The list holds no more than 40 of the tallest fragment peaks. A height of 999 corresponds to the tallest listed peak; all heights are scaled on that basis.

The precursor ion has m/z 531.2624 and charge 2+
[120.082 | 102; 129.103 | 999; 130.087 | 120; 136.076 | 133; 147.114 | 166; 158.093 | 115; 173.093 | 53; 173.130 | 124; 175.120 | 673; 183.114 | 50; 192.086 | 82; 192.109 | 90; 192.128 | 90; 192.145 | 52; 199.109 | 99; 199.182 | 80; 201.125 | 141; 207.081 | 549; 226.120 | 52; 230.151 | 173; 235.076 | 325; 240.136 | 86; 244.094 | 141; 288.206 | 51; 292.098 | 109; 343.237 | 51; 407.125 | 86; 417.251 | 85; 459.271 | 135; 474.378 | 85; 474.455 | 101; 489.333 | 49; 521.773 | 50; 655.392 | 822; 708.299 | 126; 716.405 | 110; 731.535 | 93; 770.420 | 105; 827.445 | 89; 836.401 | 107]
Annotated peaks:
y1-17: 158.093
y1: 175.120
a2: 207.081
b2: 235.076
internal AGD: 244.094
b3: 292.098
b4: 407.125
y4: 459.271
y6: 655.392
y7: 770.420
y8: 827.445
Putative peptide: M[Dioxidation]AGDPVANVR
Estimated probability: 85%
Modifications: dioxidation on M1 | Mass error: +12.3 ppm | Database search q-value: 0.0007 | From protein: Serine/threonine-protein phosphatase 2A 65 kDa regulatory subunit A alpha isoform (PPP2R1A, P30153) | Location: 528-537 | Species: Homo sapiens | Stretches of unproven order: M1-A2, P5-V6, A7-V9

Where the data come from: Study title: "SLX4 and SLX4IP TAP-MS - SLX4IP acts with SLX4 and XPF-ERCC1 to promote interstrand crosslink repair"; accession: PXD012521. The sample analysed here came from Homo sapiens. Experimental condition: strain: HEK293T; material: cells; treatment: untreated; extract: tandem affinity purification (streptavidin and S-protein beads). Proteolysis was carried out with trypsin. These are HCD spectra acquired on Q Exactive.